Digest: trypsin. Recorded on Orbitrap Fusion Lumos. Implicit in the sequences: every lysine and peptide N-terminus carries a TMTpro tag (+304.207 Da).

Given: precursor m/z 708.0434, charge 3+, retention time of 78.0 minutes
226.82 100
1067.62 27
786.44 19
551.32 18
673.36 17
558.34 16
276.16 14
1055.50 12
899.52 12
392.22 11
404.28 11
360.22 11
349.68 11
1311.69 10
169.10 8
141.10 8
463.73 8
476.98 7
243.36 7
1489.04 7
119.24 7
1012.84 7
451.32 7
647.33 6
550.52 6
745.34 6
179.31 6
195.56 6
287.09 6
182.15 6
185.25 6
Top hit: VM(ox)M(ox)IDEPAILDQAIAR
Match confidence: 99%
PTMs: oxidation on M2 and oxidation on M3
Chemical formula: C85[13C]7H157N21[15N]2O29S2
Calculated mass: 2121.1135 Da
Precursor error: -2.4 ppm
Bonds covered: 8 of 15
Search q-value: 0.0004
Neutral mass: 2121.108 Da
Stretches of unproven order: M3-I4, D5-E6, P7-A8, Q12-R16
Matched peaks:
226.82 100 ?
1067.62 27 y10
786.44 19 y7
551.32 18 b2
673.36 17 y6
558.34 16 y5
276.16 14 ?
1055.50 12 b6
899.52 12 y8
392.22 11 ?
404.28 11 b1
360.22 11 ?
349.68 11 ?
1311.69 10 y12
169.10 8 ?
141.10 8 ?
463.73 8 ?
476.98 7 ?
243.36 7 ?
1489.04 7 ?
119.24 7 ?
1012.84 7 ?
451.32 7 ?
647.33 6 ?
550.52 6 ?
745.34 6 ?
179.31 6 ?
195.56 6 ?
287.09 6 ?
182.15 6 ?
185.25 6 ?